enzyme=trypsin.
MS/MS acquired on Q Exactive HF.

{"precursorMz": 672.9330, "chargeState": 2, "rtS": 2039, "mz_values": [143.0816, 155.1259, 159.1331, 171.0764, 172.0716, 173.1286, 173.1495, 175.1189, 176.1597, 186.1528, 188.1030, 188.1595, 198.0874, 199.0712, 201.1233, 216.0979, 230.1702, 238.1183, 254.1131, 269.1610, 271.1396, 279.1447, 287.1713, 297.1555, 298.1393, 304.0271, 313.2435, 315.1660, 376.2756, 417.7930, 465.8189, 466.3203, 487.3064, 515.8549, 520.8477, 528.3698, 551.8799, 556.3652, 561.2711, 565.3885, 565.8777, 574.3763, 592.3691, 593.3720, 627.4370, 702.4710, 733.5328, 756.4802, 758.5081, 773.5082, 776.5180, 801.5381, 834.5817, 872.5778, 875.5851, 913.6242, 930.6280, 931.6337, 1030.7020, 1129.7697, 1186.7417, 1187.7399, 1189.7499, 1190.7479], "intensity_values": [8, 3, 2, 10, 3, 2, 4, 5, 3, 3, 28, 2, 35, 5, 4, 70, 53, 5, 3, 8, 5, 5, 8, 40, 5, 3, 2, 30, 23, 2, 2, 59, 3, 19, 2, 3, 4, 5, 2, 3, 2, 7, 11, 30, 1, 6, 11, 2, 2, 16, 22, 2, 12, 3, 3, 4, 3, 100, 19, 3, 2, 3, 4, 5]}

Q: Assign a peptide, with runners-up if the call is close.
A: NTVVPTK[TMT6plex]K[TMT6plex] (99%)

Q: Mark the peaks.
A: 931.6337 -> y4, 216.0979 -> b2, 466.3203 -> y4²⁺, 230.1702 -> intact tag, 297.1555 -> b3-H2O, 198.0874 -> b2-H2O, 315.1660 -> b3, 188.1030 -> a2, 376.2756 -> y1, 515.8549 -> y5²⁺, 1030.7020 -> y5, 834.5817 -> y3, 733.5328 -> y2, 287.1713 -> a3, 199.0712 -> b2-NH3, 556.3652 -> internal PTK[TMT6plex], 298.1393 -> b3-NH3, 913.6242 -> y4-H2O, 201.1233 -> internal TV, 565.3885 -> y6²⁺, 1129.7697 -> y6, 173.1286 -> internal TV-CO

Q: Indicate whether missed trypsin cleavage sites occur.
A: Missed cleavages: 1; C-terminal to K7.

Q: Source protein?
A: Endoplasmic reticulum chaperone BiP (Hspa5, P20029), residues 441 to 448.

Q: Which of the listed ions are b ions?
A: b2 and b3.